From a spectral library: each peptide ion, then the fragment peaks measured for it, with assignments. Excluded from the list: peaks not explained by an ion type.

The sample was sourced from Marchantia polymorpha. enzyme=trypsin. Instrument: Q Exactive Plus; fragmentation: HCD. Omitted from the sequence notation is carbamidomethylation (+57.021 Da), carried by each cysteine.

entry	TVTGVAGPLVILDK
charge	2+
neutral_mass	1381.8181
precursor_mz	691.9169
mz	INTENSITY	Ion
129.102	8	y1-H2O
147.113	6	y1
157.096	2	GV internal
159.076	11	TG internal
171.112	2	VA internal
173.128	100	a2
201.123	51	b2
240.133	4	VTG-H2O internal
258.144	23	VTG internal
262.138	7	y2
268.165	3	GPL internal
284.160	2	b3-H2O
302.171	10	b3
310.211	3	PLV internal
329.180	5	TGVA internal
339.201	3	AGPL internal
341.181	22	b4-H2O
359.192	14	b4
367.232	5	GPLV internal
375.222	10	y3
423.296	3	PLVI internal
440.249	12	b5-H2O
458.259	5	b5
488.306	16	y4
511.291	6	b6-H2O
582.851	3	y12-H2O++
587.379	6	y5
682.906	3	p-H2O++
797.509	18	y7
854.533	52	y8
925.568	73	y9
1024.634	9	y10
1081.658	21	y11
1182.705	42	y12
Probability: 99%

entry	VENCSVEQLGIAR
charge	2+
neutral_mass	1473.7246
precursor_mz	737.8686
mz	INTENSITY	Ion
101.071	17	Q immonium
175.119	41	y1
201.123	47	a2
211.107	9	b2-H2O
229.118	56	b2
246.156	46	y2
275.080	23	NC internal
343.162	18	b3
344.103	10	NCS-H2O internal
359.241	9	y3
362.113	9	NCS internal
416.262	64	y4
529.343	21	y5
566.788	13	y10++
657.402	40	y6
786.445	100	y7
885.515	49	y8
972.544	86	y9
1132.576	53	y10
1229.579	13	b11
1246.618	62	y11
Probability: 99%

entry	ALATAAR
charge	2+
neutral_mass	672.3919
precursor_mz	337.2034
mz	INTENSITY	Ion
112.087	3	R-NH3 immonium
115.087	1	AA-CO internal
143.081	1	AA internal
145.097	2	AT-CO internal
155.081	2	AT-H2O internal
157.134	88	a2
158.093	5	y1-NH3
173.092	3	AT internal
175.119	26	y1
185.128	33	b2
226.118	25	ATA-H2O internal
229.130	6	y2-NH3
236.137	3	y5-H2O++
244.128	2	ATA internal
246.156	4	y2
256.166	1	b3
292.680	4	y6-H2O++
300.166	4	y3-NH3
315.166	2	ATAA internal
317.193	9	y3
339.202	18	b4-H2O
418.241	26	y4
471.268	10	y5-H2O
489.278	100	y5
602.363	4	y6
Probability: 99%